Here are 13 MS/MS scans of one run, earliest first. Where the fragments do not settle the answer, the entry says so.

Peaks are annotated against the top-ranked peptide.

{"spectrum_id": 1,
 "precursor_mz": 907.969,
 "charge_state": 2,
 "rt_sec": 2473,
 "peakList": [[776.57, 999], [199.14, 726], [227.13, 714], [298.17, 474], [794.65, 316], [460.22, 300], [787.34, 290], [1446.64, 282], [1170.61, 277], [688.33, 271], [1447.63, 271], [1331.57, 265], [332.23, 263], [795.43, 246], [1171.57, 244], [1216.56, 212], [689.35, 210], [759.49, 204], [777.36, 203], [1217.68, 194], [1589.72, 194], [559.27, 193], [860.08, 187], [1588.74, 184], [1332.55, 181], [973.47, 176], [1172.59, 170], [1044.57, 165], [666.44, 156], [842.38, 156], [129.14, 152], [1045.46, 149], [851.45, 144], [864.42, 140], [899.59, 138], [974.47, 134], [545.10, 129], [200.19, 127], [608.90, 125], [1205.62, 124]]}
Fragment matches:
* 199.14 = a2
* 227.13 = b2
* 298.17 = b3
* 332.23 = y3
* 460.22 = y4
* 559.27 = y5
* 608.90 = y11^2+
* 666.44 = y12^2+
* 688.33 = y6
* 759.49 = y14^2+
* 787.34 = y7
* 794.65 = y15^2+
* 842.38 = b9
* 851.45 = y16^2+
* 973.47 = y8
* 974.47 = y8 M+1
* 1044.57 = y9
* 1216.56 = y11
* 1217.68 = y11 M+1
* 1331.57 = y12
* 1332.55 = y12 M+1
* 1446.64 = y13
* 1447.63 = y13 M+1
* 1588.74 = y15
* 1589.72 = y15 M+1
Proposed peptides:
1) IIAADN[Deamidated]GDAWVEVKGQK, 0.98
Intensity explained: 65%

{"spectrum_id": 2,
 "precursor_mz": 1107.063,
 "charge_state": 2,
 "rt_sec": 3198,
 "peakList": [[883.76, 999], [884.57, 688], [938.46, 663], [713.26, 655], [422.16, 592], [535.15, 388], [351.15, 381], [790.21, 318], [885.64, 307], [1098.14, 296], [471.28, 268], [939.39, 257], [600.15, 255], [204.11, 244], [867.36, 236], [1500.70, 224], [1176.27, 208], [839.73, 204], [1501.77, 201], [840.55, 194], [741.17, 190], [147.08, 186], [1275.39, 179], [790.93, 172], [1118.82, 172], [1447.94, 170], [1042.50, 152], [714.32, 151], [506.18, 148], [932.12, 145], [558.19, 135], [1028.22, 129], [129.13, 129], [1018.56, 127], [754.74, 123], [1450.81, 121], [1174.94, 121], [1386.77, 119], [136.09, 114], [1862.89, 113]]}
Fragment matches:
* 129.13 = a1 or y1-18
* 147.08 = y1
* 204.11 = y2
* 351.15 = y3
* 422.16 = y4
* 471.28 = b4
* 535.15 = y5
* 600.15 = b5
* 713.26 = b6
* 714.32 = b6 M+1
* 754.74 = b14^2+
* 790.21 = b15^2+
* 867.36 = b8
* 932.12 = b18^2+
* 938.46 = b9
* 939.39 = b9 M+1
* 1018.56 = b10-17
* 1098.14 = parent-18^2+
* 1500.70 = y15
* 1501.77 = y15 M+1
* 1862.89 = b18
Proposed peptides:
1) RQAN[Deamidated]ELPGAPSQEEAVIAFGK, 0.75
2) RQ[Deamidated]ANELPGAPSQEEAVIAFGK, 0.25

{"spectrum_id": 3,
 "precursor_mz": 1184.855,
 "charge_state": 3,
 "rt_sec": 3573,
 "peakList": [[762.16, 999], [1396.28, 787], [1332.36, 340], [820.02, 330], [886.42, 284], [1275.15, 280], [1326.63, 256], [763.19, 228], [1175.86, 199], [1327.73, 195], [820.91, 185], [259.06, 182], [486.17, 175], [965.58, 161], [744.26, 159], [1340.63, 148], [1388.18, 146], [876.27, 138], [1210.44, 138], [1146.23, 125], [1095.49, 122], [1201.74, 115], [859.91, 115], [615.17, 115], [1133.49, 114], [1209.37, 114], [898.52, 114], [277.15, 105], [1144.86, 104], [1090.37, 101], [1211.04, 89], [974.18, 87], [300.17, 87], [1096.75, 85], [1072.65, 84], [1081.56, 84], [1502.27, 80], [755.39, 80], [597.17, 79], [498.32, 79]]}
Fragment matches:
* 259.06 = y2-18
* 277.15 = y2
* 498.32 = b4
* 744.26 = y7-18
* 755.39 = b7
* 762.16 = y7
* 763.19 = y7 M+1
* 859.91 = b15^2+
* 886.42 = b8
* 1095.49 = b19^2+
* 1096.75 = b10
* 1133.49 = y10
* 1146.23 = b20^2+
* 1201.74 = b21-18^2+
* 1210.44 = b21^2+
* 1275.15 = b22^2+
* 1332.36 = b23^2+
* 1340.63 = b12
* 1396.28 = b24^2+
* 1502.27 = b26^2+
Proposed peptides:
1) LIRDGEAMPIEN[Deamidated]HLQLNDETEENQPDSGEEE, 0.80

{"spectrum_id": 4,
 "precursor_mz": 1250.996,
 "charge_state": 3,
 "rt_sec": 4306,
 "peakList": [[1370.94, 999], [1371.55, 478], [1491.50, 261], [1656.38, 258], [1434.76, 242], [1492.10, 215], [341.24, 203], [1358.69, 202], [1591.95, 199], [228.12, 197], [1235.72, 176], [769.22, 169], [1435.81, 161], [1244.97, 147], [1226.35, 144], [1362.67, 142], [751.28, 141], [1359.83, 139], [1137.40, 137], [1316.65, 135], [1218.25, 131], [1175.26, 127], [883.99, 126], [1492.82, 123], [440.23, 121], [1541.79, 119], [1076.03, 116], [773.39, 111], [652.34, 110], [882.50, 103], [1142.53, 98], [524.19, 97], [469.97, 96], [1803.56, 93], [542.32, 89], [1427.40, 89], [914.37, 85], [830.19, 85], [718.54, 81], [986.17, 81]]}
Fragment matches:
* 228.12 = b2
* 341.24 = b3
* 440.23 = b4
* 652.34 = b6-18
* 751.28 = b7-18
* 769.22 = b7
* 773.39 = y14^2+
* 882.50 = b8
* 914.37 = y26^3+
* 1137.40 = y11 or y21^2+
* 1175.26 = y33^3+
* 1244.97 = parent-18^3+
* 1362.67 = b13
* 1370.94 = y26^2+
* 1371.55 = y13-18
* 1434.76 = y27^2+
* 1491.50 = y28^2+
Proposed peptides:
1) VQLVETVIKPALANGTWVIGDRHDLSTQAYQGGGR at M+1, 0.70
2) VQLVETVIKPALAN[Deamidated]GTWVIGDRHDLSTQAYQGGGR, 0.20

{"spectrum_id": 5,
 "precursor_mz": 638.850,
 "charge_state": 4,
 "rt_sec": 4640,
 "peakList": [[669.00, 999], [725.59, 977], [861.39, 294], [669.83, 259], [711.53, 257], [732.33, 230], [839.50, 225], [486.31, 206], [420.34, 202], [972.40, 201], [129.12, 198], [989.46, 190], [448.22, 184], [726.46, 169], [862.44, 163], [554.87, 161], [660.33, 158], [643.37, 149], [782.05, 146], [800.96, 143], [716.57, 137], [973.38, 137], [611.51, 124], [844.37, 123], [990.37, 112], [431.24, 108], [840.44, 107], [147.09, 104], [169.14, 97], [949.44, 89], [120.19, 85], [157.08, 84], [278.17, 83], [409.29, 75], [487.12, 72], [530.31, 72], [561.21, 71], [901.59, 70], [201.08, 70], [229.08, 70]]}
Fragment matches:
* 120.19 = imm(F)
* 129.12 = y1-18
* 147.09 = y1
* 278.17 = y2
* 431.24 = y8^2+ or y4-17
* 448.22 = y4
* 554.87 = b9^2+
* 561.21 = y5
* 611.51 = b10^2+
* 669.00 = b11^2+
* 716.57 = b12-18^2+
* 725.59 = b12^2+
* 732.33 = y7
* 782.05 = b13^2+
* 844.37 = y8-17
* 861.39 = y8
* 862.44 = y8 M+1
* 901.59 = b15-18^2+
* 972.40 = y9-17
* 973.38 = y9-17 M+1
* 989.46 = y9
* 990.37 = y9 M+1
Proposed peptides:
1) KYTNRGLQFLDLIQEGNIGLMK at M+1, 0.99
Intensity explained: 66%

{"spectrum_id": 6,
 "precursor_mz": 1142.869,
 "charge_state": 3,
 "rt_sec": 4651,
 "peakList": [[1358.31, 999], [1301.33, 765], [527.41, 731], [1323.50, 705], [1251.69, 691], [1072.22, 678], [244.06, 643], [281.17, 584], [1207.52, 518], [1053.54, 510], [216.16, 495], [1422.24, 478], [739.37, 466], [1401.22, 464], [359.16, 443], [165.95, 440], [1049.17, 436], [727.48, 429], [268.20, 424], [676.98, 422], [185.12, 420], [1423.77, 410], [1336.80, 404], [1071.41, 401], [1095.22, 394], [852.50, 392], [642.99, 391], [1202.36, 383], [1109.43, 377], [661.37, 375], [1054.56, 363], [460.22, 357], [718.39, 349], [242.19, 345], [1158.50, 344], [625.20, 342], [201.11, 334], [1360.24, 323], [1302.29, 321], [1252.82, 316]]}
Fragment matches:
* 165.95 = y1
* 281.17 = y2
* 625.20 = y5
* 676.98 = b12^2+
* 727.48 = b13^2+
* 739.37 = b6
* 852.50 = b7
* 1158.50 = b21^2+
* 1251.69 = b23^2+
* 1301.33 = b24^2+
* 1336.80 = b25^2+
* 1401.22 = b26^2+
Proposed peptides:
1) KVRELLLSN[Deamidated]PNSTPDFSVDDSEGVAETNEDF at M+1, 0.55
2) KVRELLLSNPN[Deamidated]STPDFSVDDSEGVAETNEDF at M+1, 0.35

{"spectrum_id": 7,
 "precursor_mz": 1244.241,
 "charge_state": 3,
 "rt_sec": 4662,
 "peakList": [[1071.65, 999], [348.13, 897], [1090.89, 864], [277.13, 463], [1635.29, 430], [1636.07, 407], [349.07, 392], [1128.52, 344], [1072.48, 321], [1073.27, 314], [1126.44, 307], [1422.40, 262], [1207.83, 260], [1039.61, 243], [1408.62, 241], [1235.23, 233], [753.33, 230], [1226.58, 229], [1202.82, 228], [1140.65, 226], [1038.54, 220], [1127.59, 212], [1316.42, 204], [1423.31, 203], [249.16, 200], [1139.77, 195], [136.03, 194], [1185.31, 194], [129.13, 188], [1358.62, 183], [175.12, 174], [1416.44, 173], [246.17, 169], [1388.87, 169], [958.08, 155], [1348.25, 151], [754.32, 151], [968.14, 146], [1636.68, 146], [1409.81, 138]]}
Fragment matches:
* 136.03 = imm(Y)
* 175.12 = y1
* 246.17 = y2
* 249.16 = a2
* 277.13 = b2
* 348.13 = b3
* 753.33 = y7
* 958.08 = y17-18^2+
* 1128.52 = y10
* 1185.31 = y11
* 1226.58 = y22^2+
* 1348.25 = y24^2+
* 1422.40 = b25-18^2+
Proposed peptides:
1) IYALPEMSEEDGYKVADLEVKYGEMDGYSAEAR at M+2, 0.90
Intensity explained: 32%

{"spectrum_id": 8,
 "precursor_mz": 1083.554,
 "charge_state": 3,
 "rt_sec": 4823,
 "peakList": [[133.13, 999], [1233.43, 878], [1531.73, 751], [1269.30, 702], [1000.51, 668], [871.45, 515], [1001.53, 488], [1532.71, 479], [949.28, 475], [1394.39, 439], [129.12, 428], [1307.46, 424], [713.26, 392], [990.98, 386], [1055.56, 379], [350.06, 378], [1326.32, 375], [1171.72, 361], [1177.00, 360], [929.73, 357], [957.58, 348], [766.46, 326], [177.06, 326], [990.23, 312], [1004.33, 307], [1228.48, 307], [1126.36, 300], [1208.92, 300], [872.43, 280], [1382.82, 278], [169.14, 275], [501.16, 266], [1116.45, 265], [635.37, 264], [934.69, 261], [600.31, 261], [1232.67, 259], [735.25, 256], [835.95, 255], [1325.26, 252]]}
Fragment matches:
* 129.12 = y1-18
* 350.06 = b3
* 501.16 = y9^2+
* 600.31 = b5
* 713.26 = b6
* 735.25 = b13^2+
* 929.73 = y25^3+
* 957.58 = b17^2+
* 1000.51 = y9
* 1001.53 = y9 M+1
* 1116.45 = b20-17^2+ or b20-18^2+
* 1228.48 = b11
* 1325.26 = y24^2+
Proposed peptides:
1) GYEIHISDEALKLLSEN[Deamidated]GYDPVYGARPLK, 0.35

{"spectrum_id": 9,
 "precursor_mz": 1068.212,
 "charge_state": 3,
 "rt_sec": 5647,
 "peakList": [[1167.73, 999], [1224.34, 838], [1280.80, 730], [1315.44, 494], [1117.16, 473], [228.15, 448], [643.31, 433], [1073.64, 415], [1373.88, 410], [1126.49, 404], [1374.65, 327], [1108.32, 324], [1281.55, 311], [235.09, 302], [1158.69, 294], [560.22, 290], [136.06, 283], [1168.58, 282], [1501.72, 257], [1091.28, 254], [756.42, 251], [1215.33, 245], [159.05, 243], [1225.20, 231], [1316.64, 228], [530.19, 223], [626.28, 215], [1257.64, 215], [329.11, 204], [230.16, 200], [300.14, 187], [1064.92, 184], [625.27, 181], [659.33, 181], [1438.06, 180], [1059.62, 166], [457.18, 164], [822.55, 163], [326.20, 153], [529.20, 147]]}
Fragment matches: none made
Proposed peptides: no reliable match

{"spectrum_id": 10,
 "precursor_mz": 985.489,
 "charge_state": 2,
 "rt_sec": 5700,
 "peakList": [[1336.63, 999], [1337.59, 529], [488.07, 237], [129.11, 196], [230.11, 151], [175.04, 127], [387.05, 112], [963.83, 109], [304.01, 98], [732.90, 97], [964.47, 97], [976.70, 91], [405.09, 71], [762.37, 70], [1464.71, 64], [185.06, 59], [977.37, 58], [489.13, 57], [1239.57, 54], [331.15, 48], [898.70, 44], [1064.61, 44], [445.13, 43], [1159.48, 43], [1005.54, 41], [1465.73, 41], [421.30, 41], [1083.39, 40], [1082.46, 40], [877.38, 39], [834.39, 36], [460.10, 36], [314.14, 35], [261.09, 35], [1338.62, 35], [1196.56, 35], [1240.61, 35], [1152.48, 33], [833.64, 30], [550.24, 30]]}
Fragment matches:
* 175.04 = b1 or y1
* 304.01 = b2
* 387.05 = b3-18
* 405.09 = b3
* 421.30 = y3
* 488.07 = b4-18
* 550.24 = y4
* 732.90 = y12^2+
* 762.37 = y6
* 834.39 = y14^2+
* 877.38 = y7
* 976.70 = parent-18^2+
* 1005.54 = y8
* 1152.48 = y9
* 1239.57 = y10
* 1240.61 = y10 M+1
* 1336.63 = y11
* 1337.59 = y11 M+1
* 1464.71 = y12
* 1465.73 = y12 M+1
Proposed peptides:
1) [Carbamyl]-METTKPSFQDVLEFVR, 0.85
Intensity explained: 70%

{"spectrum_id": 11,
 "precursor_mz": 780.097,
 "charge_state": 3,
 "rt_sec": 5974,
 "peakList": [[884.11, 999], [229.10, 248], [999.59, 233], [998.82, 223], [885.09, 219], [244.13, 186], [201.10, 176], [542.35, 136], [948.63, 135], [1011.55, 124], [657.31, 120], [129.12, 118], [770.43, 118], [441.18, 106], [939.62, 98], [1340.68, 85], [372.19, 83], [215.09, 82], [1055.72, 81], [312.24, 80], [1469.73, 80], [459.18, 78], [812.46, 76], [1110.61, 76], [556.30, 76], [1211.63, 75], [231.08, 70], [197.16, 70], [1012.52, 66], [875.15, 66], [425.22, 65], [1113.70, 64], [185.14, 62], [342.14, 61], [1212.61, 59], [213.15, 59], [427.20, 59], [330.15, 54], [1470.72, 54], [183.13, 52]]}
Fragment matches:
* 129.12 = y1-18
* 201.10 = a2
* 229.10 = b2
* 244.13 = y2
* 342.14 = b3
* 372.19 = y3
* 425.22 = b4-18
* 542.35 = y5
* 556.30 = y10^2+
* 657.31 = y6
* 770.43 = y7
* 875.15 = y16-18^2+
* 884.11 = y16^2+
* 939.62 = y17-18^2+
* 948.63 = y17^2+
* 998.82 = y18^2+
* 1011.55 = y9
* 1012.52 = y9 M+1
* 1055.72 = y19^2+
* 1110.61 = y10
* 1211.63 = y11
* 1212.61 = y11 M+1
* 1340.68 = y12
* 1469.73 = y13
* 1470.72 = y13 M+1
Proposed peptides:
1) IDITEPSIEETVQIIN[Deamidated]GLKPK, 0.98
Intensity explained: 73%

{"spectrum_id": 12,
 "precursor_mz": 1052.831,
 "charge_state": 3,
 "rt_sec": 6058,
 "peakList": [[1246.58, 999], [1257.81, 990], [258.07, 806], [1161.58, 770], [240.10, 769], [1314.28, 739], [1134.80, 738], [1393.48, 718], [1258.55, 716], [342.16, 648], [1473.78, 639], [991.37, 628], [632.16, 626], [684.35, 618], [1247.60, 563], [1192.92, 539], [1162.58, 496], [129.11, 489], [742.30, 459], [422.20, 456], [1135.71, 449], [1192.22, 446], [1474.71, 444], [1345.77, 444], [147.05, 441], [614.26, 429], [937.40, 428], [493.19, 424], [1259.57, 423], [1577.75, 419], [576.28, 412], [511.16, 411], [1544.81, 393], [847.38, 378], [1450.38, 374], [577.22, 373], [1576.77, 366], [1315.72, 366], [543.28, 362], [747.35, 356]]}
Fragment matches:
* 129.11 = y1-18
* 147.05 = y1
* 240.10 = b2-18
* 258.07 = b2
* 511.16 = b5-18
* 632.16 = y5
* 747.35 = y6
* 991.37 = y17^2+
* 1134.80 = y20^2+
* 1192.92 = y21^2+
* 1257.81 = y22^2+
* 1393.48 = y25^2+
* 1450.38 = y26^2+
Proposed peptides:
1) EQLSALMDGETLDSELLNELAHN[Deamidated]PEMQK, 0.60
2) EQLSALMDGETLDSELLNELAHNPEMQ[Deamidated]K, 0.10
3) EQLSALMDGETLDSELLN[Deamidated]ELAHNPEMQK, 0.05

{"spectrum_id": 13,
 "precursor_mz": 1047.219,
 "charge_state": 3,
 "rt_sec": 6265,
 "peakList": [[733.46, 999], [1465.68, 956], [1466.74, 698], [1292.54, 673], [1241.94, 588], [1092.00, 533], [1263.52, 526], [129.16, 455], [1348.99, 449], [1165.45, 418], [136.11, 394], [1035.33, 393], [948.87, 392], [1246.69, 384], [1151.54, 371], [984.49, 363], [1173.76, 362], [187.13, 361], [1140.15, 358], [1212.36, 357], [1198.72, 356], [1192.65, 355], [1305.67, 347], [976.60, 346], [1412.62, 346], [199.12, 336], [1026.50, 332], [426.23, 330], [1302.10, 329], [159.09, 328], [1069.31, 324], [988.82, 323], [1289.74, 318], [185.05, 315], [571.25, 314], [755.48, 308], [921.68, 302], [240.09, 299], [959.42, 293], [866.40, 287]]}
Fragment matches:
* 129.16 = y1-18
* 733.46 = y14^2+
* 948.87 = y18^2+
* 1026.50 = b12-18
* 1092.00 = y21^2+
* 1241.94 = y24^2+
* 1292.54 = y25^2+
* 1348.99 = y26^2+
* 1412.62 = y28^2+
* 1465.68 = y14
* 1466.74 = y14 M+1
Proposed peptides:
1) SNGGGALTEAVSLSGLFIPAGPIVQVRDNN[Deamidated]GK, 0.70
2) SNGGGALTEAVSLSGLFIPAGPIVQ[Deamidated]VRDNNGK, 0.10
3) SNGGGALTEAVSLSGLFIPAGPIVQVRDN[Deamidated]NGK, 0.05

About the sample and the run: enzyme=trypsin. Data were collected with HCD fragmentation on Orbitrap Fusion. Fragment m/z values are accurate only to about 0.5.